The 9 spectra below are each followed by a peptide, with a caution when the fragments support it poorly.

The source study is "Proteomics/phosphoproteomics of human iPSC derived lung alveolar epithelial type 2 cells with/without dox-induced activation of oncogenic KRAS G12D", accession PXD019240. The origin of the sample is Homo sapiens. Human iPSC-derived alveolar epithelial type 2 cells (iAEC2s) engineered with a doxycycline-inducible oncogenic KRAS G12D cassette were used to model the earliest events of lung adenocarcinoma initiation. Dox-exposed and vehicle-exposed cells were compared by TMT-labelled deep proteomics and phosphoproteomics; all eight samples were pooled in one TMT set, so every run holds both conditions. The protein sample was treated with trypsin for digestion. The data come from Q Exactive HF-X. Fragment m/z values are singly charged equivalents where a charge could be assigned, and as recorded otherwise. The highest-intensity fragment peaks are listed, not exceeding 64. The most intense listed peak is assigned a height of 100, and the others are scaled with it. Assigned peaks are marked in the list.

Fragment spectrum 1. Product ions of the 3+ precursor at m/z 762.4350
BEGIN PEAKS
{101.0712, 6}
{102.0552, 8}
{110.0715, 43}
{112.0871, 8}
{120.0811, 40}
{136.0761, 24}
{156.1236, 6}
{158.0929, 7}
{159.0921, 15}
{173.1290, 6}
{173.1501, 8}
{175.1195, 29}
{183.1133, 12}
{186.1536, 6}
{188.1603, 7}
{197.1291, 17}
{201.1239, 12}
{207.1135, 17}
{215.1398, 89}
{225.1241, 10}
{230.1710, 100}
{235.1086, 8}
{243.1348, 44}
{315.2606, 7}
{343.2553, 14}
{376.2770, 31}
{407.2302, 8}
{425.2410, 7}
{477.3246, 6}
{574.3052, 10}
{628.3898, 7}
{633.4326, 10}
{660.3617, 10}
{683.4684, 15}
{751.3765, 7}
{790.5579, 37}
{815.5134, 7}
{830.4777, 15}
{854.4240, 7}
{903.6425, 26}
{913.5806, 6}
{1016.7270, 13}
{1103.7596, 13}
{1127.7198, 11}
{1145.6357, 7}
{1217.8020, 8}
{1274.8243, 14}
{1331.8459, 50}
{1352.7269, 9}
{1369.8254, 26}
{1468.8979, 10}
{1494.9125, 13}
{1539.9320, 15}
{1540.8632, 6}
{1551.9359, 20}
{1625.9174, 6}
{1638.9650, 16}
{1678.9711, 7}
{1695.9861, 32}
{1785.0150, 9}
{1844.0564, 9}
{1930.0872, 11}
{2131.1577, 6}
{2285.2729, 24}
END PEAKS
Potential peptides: unidentified

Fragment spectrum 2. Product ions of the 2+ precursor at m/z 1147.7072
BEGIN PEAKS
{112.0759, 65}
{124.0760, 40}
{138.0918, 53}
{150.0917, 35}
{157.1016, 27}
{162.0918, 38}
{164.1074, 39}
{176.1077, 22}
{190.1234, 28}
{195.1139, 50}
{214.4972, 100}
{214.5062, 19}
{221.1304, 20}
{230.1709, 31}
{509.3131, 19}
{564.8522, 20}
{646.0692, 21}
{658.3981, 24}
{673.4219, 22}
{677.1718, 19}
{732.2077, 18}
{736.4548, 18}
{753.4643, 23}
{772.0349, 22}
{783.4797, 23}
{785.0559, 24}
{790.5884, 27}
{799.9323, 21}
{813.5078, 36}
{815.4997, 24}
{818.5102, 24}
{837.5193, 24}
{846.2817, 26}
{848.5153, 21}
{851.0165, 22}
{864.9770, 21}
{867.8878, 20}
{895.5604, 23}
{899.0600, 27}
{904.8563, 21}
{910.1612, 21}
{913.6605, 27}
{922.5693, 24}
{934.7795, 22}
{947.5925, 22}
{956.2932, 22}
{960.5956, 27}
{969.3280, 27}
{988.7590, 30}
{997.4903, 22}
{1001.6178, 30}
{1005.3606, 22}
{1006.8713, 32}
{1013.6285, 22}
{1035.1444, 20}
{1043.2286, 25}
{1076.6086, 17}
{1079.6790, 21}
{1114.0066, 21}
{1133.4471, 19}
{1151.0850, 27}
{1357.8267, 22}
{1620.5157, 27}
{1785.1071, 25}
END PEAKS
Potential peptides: unidentified

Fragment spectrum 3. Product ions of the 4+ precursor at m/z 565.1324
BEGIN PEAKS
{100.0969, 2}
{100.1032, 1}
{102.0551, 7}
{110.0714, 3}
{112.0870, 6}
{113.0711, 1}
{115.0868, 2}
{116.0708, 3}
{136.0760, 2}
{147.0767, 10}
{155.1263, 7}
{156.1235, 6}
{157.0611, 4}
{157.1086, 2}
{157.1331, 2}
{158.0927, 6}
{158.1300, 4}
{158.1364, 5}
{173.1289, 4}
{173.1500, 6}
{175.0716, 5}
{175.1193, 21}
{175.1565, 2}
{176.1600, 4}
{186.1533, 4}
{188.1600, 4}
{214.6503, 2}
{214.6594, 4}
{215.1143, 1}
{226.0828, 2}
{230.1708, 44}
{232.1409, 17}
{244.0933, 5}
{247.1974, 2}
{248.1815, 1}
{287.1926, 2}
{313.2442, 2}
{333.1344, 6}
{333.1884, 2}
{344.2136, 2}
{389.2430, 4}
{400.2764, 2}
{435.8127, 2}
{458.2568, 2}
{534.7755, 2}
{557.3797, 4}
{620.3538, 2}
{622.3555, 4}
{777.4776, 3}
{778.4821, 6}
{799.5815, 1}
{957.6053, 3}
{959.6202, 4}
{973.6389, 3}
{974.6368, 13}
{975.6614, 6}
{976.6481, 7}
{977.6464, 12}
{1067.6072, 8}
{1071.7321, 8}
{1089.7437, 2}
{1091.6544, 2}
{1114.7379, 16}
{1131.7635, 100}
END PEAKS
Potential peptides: no peptide assigned

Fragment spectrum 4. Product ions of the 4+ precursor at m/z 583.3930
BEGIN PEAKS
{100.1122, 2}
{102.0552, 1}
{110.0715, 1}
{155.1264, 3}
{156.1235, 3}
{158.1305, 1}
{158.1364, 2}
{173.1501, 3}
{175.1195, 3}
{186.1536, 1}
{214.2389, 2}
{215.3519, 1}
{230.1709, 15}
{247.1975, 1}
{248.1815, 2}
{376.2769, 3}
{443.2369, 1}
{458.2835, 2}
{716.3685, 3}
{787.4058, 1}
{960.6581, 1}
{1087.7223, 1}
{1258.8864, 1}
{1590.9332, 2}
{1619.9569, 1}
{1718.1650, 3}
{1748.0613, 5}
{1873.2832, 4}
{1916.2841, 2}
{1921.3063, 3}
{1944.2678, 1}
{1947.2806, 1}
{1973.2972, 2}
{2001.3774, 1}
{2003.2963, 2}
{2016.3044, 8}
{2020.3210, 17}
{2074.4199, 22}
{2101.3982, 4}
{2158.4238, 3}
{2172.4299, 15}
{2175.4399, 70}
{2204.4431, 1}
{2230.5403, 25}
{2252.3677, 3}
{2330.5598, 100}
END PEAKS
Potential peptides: unassigned

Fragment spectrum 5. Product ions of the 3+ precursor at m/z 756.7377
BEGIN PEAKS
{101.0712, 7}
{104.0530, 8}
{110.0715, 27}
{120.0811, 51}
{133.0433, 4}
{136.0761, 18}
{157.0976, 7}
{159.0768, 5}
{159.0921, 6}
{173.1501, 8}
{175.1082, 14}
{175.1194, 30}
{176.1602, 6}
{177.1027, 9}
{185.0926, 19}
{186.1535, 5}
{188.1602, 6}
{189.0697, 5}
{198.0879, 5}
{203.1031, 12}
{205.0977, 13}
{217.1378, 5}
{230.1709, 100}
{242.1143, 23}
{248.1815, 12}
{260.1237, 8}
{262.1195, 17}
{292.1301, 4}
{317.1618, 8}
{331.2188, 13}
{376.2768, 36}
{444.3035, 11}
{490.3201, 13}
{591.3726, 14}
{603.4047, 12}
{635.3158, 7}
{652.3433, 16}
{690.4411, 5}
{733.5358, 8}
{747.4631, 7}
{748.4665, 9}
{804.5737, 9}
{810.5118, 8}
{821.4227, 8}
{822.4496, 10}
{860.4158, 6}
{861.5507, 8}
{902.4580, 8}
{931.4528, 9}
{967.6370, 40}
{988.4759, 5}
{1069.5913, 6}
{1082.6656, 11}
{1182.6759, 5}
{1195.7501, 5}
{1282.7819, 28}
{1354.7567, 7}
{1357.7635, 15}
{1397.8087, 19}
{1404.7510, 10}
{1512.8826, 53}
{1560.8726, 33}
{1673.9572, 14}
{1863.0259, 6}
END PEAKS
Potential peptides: no peptide assigned

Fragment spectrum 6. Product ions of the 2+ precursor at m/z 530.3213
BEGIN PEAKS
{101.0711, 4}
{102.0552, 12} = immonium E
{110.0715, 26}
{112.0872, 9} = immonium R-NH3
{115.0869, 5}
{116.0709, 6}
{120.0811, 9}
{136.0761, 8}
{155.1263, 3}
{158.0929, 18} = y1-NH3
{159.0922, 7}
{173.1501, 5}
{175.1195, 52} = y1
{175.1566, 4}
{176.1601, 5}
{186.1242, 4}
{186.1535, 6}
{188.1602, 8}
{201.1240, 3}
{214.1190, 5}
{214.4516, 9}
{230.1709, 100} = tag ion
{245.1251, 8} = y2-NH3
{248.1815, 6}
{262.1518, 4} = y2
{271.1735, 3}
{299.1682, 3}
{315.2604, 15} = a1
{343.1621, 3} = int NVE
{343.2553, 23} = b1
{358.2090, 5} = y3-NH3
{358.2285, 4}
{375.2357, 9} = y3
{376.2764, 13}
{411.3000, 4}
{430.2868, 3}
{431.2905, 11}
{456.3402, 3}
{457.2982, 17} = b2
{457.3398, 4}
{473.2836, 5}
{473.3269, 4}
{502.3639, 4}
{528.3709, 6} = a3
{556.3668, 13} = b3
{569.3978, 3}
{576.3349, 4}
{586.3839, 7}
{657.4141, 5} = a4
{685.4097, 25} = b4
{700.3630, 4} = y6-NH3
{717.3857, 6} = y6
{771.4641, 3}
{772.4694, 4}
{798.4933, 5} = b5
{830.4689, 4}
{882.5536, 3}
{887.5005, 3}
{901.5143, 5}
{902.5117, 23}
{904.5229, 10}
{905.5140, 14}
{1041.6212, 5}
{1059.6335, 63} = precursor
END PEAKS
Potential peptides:
#1 (tmt)-LNVELSR (high)

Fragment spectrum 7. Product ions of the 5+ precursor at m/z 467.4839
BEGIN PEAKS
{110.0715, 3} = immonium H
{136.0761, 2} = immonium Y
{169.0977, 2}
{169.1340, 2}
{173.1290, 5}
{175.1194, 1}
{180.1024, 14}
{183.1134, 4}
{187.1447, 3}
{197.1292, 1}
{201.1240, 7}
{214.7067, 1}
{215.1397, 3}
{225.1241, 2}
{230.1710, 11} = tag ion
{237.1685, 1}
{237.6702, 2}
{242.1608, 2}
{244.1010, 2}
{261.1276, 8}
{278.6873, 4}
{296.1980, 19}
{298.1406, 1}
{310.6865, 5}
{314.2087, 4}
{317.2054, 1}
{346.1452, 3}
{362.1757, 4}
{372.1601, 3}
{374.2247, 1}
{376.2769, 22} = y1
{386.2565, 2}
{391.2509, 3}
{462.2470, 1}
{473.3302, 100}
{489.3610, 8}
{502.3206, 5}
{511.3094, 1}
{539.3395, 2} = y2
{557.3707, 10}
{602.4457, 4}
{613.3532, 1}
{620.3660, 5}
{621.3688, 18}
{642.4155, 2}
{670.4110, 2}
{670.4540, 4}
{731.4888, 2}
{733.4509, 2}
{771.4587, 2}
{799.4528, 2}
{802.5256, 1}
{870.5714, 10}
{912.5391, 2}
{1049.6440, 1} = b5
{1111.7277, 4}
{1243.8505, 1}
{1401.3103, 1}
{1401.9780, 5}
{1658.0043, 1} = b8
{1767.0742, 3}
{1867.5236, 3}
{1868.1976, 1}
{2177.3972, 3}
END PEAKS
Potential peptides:
#1 (tmt)-FLDSK(tmt)HK(tmt)NHYK(tmt) (moderate)

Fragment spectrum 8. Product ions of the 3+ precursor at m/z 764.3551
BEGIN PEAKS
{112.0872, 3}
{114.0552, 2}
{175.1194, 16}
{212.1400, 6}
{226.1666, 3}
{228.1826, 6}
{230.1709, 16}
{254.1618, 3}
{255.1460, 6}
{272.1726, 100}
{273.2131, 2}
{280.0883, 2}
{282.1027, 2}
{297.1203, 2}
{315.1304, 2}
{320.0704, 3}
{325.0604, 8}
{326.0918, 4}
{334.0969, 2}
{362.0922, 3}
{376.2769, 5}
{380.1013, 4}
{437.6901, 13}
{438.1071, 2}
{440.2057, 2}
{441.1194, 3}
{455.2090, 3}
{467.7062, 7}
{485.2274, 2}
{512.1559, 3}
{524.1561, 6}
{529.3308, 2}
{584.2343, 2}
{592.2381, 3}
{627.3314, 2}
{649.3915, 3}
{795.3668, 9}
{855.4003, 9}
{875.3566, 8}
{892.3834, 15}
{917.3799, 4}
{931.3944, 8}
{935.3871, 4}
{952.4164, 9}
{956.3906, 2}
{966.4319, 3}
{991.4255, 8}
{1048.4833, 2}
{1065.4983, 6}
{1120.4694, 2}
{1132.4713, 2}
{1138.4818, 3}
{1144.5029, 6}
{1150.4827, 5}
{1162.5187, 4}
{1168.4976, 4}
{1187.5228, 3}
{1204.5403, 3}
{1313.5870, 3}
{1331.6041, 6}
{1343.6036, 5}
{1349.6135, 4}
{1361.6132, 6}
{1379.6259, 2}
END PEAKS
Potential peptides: none found

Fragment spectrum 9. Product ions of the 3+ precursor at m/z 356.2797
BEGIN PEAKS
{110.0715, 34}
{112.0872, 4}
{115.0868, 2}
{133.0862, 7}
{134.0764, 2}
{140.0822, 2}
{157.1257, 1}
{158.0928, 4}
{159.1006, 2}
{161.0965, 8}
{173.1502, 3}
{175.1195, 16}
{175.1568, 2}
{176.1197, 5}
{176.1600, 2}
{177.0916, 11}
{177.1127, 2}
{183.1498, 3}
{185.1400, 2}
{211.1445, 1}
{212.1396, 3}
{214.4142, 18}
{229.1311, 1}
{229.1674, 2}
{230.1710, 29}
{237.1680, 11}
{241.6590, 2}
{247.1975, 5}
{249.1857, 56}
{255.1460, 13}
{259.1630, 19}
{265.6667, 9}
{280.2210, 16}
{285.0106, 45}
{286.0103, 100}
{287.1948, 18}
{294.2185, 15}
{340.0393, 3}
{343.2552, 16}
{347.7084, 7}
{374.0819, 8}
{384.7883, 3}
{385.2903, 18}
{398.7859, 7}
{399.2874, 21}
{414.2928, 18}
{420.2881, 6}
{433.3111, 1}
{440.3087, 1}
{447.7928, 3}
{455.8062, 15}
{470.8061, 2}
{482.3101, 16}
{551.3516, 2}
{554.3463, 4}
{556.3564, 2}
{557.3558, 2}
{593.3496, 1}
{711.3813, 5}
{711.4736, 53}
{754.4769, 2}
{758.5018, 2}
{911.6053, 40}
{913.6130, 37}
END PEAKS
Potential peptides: unidentified